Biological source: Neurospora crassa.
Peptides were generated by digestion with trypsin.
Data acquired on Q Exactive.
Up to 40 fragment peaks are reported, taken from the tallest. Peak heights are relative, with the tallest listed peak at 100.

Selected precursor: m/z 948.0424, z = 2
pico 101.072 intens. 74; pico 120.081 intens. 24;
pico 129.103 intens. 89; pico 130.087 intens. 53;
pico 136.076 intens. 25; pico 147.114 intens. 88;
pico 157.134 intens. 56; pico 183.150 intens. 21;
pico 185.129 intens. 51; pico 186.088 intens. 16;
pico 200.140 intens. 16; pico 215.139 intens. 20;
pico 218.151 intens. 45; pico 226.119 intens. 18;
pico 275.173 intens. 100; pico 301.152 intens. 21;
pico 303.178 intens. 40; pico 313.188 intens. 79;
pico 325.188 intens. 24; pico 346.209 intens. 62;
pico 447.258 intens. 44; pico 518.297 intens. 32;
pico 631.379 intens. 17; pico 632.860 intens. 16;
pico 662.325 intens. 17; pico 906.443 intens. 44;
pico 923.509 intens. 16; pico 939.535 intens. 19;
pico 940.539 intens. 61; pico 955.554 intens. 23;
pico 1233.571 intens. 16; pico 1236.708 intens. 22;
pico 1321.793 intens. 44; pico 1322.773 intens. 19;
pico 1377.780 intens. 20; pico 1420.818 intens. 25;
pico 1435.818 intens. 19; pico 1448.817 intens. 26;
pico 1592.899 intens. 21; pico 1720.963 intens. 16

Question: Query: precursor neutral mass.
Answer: A neutral mass of 1894.070 Da follows from (m/z − 1.00728) × 2.

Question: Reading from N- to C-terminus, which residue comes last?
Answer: Lysine (K)

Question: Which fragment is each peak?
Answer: y(1) = 147.114, y(2) = 218.151, y(3) = 275.173, y(4) = 346.209, y(5) = 447.258, y(6) = 518.297, y(7) = 631.379, y(10) = 955.554, y(13) = 1321.793, y(14) = 1435.818, b(2) = 185.129, b(3) = 313.188, b(8) = 940.539, b(11)^2 = 632.860, b(12) = 1377.780, b(13) = 1448.817, y(1)-H2O = 129.103, y(1)-NH3 = 130.087, y(2)-H2O = 200.140, b(8)-NH3 = 923.509, a(2) = 157.134, parent-NH3^2 = 939.535, PQ internal = 226.119, ATAG internal = 301.152, NPL internal = 325.188, imm Q = 101.072, imm F = 120.081

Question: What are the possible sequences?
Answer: ALQFNPLRPQVLATAGAK
Conf.: very high

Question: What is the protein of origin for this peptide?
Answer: Protein transport protein sec31 (sec31, Q873A1), residues 124 to 141.

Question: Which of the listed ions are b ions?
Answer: b2, b3, b8, b11, b12 and b13.

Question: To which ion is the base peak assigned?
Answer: mz=275.173; ion=y(3); description=the last 3 residues (GAK), charge 1+